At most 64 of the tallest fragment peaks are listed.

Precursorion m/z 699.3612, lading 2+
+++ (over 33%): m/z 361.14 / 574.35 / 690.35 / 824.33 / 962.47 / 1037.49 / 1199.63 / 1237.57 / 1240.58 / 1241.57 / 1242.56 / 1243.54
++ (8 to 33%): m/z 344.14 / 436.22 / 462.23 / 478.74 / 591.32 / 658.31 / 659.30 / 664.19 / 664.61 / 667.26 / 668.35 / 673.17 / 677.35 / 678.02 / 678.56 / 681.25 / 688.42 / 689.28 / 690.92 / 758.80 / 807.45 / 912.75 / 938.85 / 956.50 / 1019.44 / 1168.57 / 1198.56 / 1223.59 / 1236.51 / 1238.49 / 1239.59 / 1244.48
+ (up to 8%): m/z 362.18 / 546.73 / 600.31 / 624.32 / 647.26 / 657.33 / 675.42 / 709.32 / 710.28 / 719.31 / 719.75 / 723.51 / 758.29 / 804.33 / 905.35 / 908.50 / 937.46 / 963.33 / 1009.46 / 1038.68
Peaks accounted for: 344.14 y2-NH3; 361.14 y2; 362.18 y2 isotope; 436.22 b1; 591.32 y4; 804.33 y7; 807.45 b6; 905.35 y8; 908.50 b7; 962.47 y9; 963.33 y9 isotope; 1009.46 a8; 1019.44 b8-H2O; 1037.49 b8; 1038.68 b8 isotope; 1223.59 b9
Best hit: (tmtpro)-MGTGGVTEWR
Assignment confidence: 99%
Mods: a TMTpro tag on the N-terminus | Calculated mass: 1396.7094 Da | Mass error: -1.1 ppm | Species: Streptomyces formicae | Observed mass: 1396.708 Da | Order not fixed by the main ion series: G4-V6

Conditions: The analysed material came from Streptomyces formicae. Experimental condition: material: whole-cell biomass; medium: SFM agar; time: 5 days growth. Cleaved with trypsin. Instrument: Orbitrap Eclipse; fragmentation: CID. Fragments were measured at unit resolution, so match them within 0.5 m/z.